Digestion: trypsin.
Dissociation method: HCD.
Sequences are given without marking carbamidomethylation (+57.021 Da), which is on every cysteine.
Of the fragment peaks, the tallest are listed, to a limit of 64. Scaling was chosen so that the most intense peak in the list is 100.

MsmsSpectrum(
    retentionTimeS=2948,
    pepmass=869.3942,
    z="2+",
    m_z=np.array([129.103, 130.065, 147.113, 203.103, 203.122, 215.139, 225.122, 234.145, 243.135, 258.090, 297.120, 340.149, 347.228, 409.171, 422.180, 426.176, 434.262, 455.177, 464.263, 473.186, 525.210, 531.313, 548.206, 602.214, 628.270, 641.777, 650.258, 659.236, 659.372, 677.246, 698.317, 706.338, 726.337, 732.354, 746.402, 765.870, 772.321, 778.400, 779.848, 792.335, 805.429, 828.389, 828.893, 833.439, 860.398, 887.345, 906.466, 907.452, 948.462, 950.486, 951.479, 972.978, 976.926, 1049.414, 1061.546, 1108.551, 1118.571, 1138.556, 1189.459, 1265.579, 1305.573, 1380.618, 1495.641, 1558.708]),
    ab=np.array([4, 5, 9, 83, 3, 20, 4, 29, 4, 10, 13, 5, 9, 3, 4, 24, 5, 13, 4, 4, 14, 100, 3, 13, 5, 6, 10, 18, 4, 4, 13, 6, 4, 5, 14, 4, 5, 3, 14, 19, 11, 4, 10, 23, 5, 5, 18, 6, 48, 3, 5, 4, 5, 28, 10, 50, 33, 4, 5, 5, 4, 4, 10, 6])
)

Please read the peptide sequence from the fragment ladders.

Since the precursor at m/z 869.3942 has charge 2+, its neutral mass is 1736.774 Da.

For the y series, read from the C-terminus and start from water plus a proton (19.018):
y1 147.113: +128.095 = K
y2 234.145: +87.032 = S
y3 347.228: +113.083 = L/I
y4 434.262: +87.034 = S
y5 531.313: +97.051 = P
y6 659.372: +128.059 = Q
y7 746.402: +87.030 = S
y8 833.439: +87.037 = S
y9 948.462: +115.023 = D
y10 1061.546: +113.084 = L/I
y11 1118.571: +57.025 = G
y13 1380.618: +262.047 = a gap consistent with D + M(+15.99)
y14 1495.641: +115.023 = D
Last y -> MH+ (whole peptide): 242.14 = a gap consistent with E + L/I, or K + N

Reading the b ions from the N-terminus, with a proton (1.007) as the start:
b2 243.135: +242.128 = a gap consistent with E + L/I, or K + N
b4 473.186: +230.051 = perhaps D + D
b6 677.246: +204.060 = a gap consistent with G + M(+15.99)

Joining the ladders at b 473.186 and y 1380.618: 115.02 = D
Joining the ladders at b 473.186 and y 1118.571: 147.03 = M(+15.99)

The steps fix (242.128 Da)DDM(ox)GLDSSQPSLSK, where a mass stands for residues that they leave open. Leu and Ile weigh the same, so both are written L.

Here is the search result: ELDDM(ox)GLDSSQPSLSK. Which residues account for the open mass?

EL accounts for the 242.128 gap (calc. 242.127).
Calculated mass 1736.777 Da; observed 1736.774 Da.

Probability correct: 99%
Annotated peaks:
- y5, 531.313
- y9, 948.462
- y11, 1118.571
- y2, 234.145
- y8, 833.439
- a2, 215.139
- b6-H2O, 659.236
- y7, 746.402
- b4-H2O, 455.177
- b5-H2O, 602.214
- y10, 1061.546
- y14, 1495.641
- y1, 147.113
- y3, 347.228
- precursor-H2O^2, 860.398
- y4, 434.262
- b8-H2O, 887.345
- b3-H2O, 340.149
- b11-H2O, 1189.459
- b7-H2O, 772.321
- b2, 243.135
- b4, 473.186
- b6, 677.246
- y1-H2O, 129.103
- y6, 659.372
- y13, 1380.618
- b2-H2O, 225.122